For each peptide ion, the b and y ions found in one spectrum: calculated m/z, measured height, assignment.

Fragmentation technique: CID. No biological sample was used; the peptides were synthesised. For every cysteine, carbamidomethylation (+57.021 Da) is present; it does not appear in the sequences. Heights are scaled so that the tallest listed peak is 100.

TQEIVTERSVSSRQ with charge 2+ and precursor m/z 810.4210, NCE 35
230.114 2 b2
359.156 14 b3
390.210 3 y3
410.225 15 y7 2+
472.240 7 b4
474.746 1 y8 2+
477.242 8 y4
525.270 4 y9 2+
571.309 5 b5
572.304 2 b10 2+
574.805 2 y10 2+
576.310 5 y5
615.820 2 b11 2+
631.347 73 y11 2+
663.342 20 y6
672.356 3 b6
695.868 10 y12 2+
737.386 100 b13 2+
759.897 10 y13 2+
801.399 67 b7
819.443 8 y7
948.486 2 y8
957.500 9 b8
1044.532 4 b9
1049.533 1 y9
1143.600 13 b10
1148.602 2 y10
1230.632 5 b11
1317.664 2 b12

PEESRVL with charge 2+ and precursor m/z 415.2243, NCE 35
227.103 35 b2
231.170 2 y2
300.143 9 b5 2+
349.677 24 b6 2+
356.145 11 b3
387.271 6 y3
443.177 1 b4
474.303 25 y4
599.278 3 b5
603.346 100 y5
698.347 3 b6
732.389 35 y6

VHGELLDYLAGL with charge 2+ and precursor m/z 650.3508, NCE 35
189.123 4 y2
260.160 13 y3
373.245 10 y4
423.199 3 b4
464.232 8 b8 2+
520.774 37 b9 2+
536.283 23 b5
556.293 100 b10 2+
584.803 91 b11 2+
600.817 4 y11 2+
764.394 17 b7
877.503 3 y8
927.457 30 b8
1006.546 2 y9
1040.541 60 b9
1063.567 1 y10
1111.578 47 b10
1168.600 14 b11

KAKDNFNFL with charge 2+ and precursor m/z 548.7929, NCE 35
200.139 9 b2
279.170 24 y2
328.234 12 b3
352.690 2 b6 2+
393.213 6 y3
409.711 6 b7 2+
443.261 25 b4
449.227 10 y7 2+
483.246 85 b8 2+
540.282 100 y4
557.304 3 b5
654.325 10 y5
704.373 15 b6
769.352 5 y6
818.416 30 b7
897.446 8 y7
965.484 5 b8
968.484 16 y8

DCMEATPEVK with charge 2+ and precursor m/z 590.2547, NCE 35
246.181 5 y2
276.065 41 b2
375.224 1 y3
407.105 16 b3
452.726 3 y8 2+
472.277 100 y4
532.741 7 y9 2+
536.148 31 b4
573.324 55 y5
607.185 27 b5
644.361 60 y6
708.233 60 b6
773.404 61 y7
904.444 76 y8
934.328 5 b8
1033.396 16 b9

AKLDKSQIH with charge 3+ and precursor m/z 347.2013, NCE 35
156.077 23 y1
157.115 2 b3 2+
199.113 6 y3 2+
200.139 10 b2
242.629 5 y4 2+
269.161 32 y2
278.676 4 b5 2+
306.677 16 y5 2+
313.223 14 b3
322.192 5 b6 2+
364.190 10 y6 2+
386.222 5 b7 2+
397.219 4 y3
420.732 100 y7 2+
428.250 47 b4
442.764 19 b8 2+
484.251 11 y4
484.780 23 y8 2+
556.345 5 b5
612.346 2 y5

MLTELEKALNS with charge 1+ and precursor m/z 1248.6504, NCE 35
475.222 3 b4
532.309 7 y5
588.306 4 b5
661.352 5 y6
717.349 20 b6
774.436 5 y7
845.444 15 b7
903.478 3 y8
916.481 83 b8
1004.526 5 y9
1029.565 100 b9
1143.608 72 b10

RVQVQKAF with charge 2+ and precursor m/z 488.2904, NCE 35
166.086 7 y1
237.123 11 y2
306.185 1 b5 2+
365.218 12 y3
370.232 2 b6 2+
384.235 9 b3
405.751 100 b7 2+
410.240 4 y7 2+
483.304 8 b4
592.345 2 y5
611.362 47 b5
739.457 30 b6
810.494 2 b7

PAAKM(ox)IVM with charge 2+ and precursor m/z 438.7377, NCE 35
150.058 16 y1
169.097 5 b2
240.134 7 b3
249.127 11 y2
314.678 7 b6 2+
319.174 2 y5 2+
354.693 2 y6 2+
364.212 100 b7 2+
368.229 7 b4
515.265 4 b5
628.349 16 b6
637.341 2 y5
708.378 14 y6
727.417 37 b7
779.415 5 y7

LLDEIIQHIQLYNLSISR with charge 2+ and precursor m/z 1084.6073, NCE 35
342.202 4 b3
375.235 2 y3
462.267 18 y4
471.245 16 b4
538.311 1 b9 2+
575.351 9 y5
584.329 18 b5
672.375 9 y11 2+
689.394 32 y6
697.413 9 b6
736.404 6 y12 2+
740.414 1 b12 2+
792.946 16 y13 2+
797.435 3 b13 2+
825.472 12 b7
849.489 22 y14 2+
852.457 56 y7
853.977 4 b14 2+
897.493 2 b15 2+
914.010 52 y15 2+
954.035 2 b16 2+
962.531 58 b8
965.541 44 y8
971.523 27 y16 2+
997.552 3 b17 2+
1028.065 4 y17 2+
1075.615 67 b9
1093.600 67 y9
1203.673 31 b10
1206.684 71 y10
1316.757 32 b11
1343.743 100 y11
1471.802 63 y12
1479.821 18 b12
1584.886 38 y13
1593.864 7 b13
1697.970 2 y14
1706.948 10 b14
1793.980 4 b15
1907.064 1 b16
1994.096 1 b17